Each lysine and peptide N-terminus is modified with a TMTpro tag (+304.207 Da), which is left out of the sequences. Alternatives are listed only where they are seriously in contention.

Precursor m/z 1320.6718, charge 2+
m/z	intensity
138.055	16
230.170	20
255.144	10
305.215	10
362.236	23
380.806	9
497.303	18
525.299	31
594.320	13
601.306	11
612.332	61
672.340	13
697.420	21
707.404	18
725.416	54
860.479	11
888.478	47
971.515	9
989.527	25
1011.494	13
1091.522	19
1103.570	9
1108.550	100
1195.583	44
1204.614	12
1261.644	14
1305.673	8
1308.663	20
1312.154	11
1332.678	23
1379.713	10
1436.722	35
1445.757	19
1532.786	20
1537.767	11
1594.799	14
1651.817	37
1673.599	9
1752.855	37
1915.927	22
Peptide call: GYSLYTGGTGALSPGGPQAQNSPR
Confidence: 99%
Other candidates: none in contention
Modifications: only the fixed ones | Elemental formula: C108[13C]7H179N31[15N]2O38 | Theoretical neutral mass: 2639.3264 Da | Matched intensity: 93% | Backbone bonds with an ion: 16 of 23 | Measured neutral mass: 2639.329 Da | Residues whose order the peaks leave open: G15-Q18, Q20-R24
Peak identities: 1108.55 (y11), 612.33 (b3), 725.42 (b4), 888.48 (b5), 1195.58 (y12), 1752.86 (y19), 1651.82 (y18), 1436.72 (y15), 525.30 (b2), 989.53 (b6), 362.24 (b1), 1332.68 (b11), 1915.93 (y20), 697.42 (a4), 1308.66 (y13), 1532.79 (b13), 1445.76 (b12), 1091.52 (y11-NH3), 707.40 (b4-H2O), 497.30 (a2), 1594.80 (y17), 1261.64 (b10), 672.34 (y6), 594.32 (b3-H2O), 1011.49 (y10), 1204.61 (b9), 860.48 (a5), 601.31 (y5), 1537.77 (y16), 1312.15 (prec-NH3++), 1379.71 (y14), 305.22 (whole tag), 255.14 (y2-NH3), 971.52 (b6-H2O), 1103.57 (b8)

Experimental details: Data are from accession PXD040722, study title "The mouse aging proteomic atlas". Biological source: Mus musculus. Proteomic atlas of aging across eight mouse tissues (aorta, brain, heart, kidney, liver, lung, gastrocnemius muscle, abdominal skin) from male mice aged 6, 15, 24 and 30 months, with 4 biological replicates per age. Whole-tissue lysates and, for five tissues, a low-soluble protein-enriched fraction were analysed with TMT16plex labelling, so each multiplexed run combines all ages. Recorded for this sample: strain: C57BL/6J; genotype: wild type; mixed in run: ages 6, 15, 24 and 30 months. The digestion used trypsin. Mass spectrometer used: Orbitrap Fusion Lumos.